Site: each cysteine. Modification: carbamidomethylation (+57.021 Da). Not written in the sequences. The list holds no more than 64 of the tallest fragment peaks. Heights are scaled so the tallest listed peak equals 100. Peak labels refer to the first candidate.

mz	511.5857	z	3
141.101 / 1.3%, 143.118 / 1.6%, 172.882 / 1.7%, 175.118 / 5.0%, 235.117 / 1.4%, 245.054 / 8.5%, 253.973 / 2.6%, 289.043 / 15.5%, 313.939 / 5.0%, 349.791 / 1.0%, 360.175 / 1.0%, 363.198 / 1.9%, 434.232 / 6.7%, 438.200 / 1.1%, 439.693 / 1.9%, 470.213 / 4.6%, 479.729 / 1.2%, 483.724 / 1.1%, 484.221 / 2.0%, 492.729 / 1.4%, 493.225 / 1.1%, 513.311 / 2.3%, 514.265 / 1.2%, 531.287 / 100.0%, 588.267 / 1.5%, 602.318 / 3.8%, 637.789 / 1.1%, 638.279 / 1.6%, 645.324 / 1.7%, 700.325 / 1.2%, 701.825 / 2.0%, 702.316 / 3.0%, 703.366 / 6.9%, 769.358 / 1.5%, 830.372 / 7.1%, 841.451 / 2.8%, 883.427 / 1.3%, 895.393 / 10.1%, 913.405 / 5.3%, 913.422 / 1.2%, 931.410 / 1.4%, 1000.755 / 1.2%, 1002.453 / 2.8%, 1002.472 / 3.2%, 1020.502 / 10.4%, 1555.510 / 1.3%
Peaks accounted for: y1 175.118, y3 363.198, y4 434.232, y5 531.287, y6 602.318, y7 703.366, b6 588.267, b8 702.316, b9 830.372, b10 931.410, b11 1002.453, y5-NH3 514.265, b10-H2O 913.405, b11-H2O²⁺ 492.729, b11-NH3²⁺ 493.225
Rank 1: GGTSREGGQTAPASTR 99%
Modifications: none
Molecular formula: C59H101N23O25
Monoisotopic mass: 1531.7339 Da
Mass error: +0.9 ppm
Share of listed intensity explained: 61%
Bond coverage: 8 of 15
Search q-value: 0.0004
Neutral mass: 1531.735 Da
Stretches of unproven order: G1-E6, S14-T15

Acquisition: Material from Homo sapiens was analysed. Experimental condition: material: kidney glomeruli (laser-microdissected, FFPE biopsy); clinical group: control (time zero kidney transplant). Enzyme used for proteolysis: trypsin. The mass spectrometer used for acquisition was Q Exactive.